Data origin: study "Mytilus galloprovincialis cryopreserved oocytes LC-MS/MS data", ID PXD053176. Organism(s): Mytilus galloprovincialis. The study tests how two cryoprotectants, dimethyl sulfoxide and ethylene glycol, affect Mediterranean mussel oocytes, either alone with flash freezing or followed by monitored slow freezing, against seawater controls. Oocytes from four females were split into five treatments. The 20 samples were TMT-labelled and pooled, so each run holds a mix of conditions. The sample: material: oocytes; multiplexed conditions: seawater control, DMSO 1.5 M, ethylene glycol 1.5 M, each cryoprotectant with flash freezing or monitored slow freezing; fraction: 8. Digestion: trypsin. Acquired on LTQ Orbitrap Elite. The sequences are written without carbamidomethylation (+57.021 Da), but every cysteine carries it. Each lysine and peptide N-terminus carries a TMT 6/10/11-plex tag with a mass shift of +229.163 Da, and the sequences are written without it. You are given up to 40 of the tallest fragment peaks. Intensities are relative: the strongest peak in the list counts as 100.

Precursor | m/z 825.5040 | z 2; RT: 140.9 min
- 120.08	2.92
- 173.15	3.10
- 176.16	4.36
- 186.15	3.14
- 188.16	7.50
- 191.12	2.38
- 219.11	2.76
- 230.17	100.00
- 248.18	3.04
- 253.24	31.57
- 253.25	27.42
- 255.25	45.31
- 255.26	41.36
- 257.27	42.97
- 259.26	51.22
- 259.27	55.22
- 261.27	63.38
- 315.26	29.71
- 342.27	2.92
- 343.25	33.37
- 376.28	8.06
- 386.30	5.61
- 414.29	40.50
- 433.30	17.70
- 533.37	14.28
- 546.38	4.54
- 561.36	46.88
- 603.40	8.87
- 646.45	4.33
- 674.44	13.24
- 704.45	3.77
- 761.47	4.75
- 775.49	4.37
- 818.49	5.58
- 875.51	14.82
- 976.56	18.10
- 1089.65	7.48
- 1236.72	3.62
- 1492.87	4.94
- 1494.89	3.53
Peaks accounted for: 376.28 y1, 433.30 y2, 546.38 y3, 603.40 y4, 704.45 y5, 761.47 y6, 818.49 y7, 875.51 y8, 976.56 y9, 1089.65 y10, 1236.72 y11, 343.25 b1, 414.29 b2, 561.36 b3, 674.44 b4, 775.49 b5, 315.26 a1, 386.30 a2, 533.37 a3, 646.45 a4, 120.08 immonium F, 230.17 intact tag
ID: IAFITGGGTGLGK
How sure: 99%
Formula: C70[13C]8H130N16[15N]2O20
Calculated monoisotopic mass: 1648.9918 Da
Bonds covered: 12 of 12
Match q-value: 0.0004
Protein match: 2,4-dienoyl-CoA reductase, mitochondrial (MGAL_10B021734, A0A8B6EFJ6)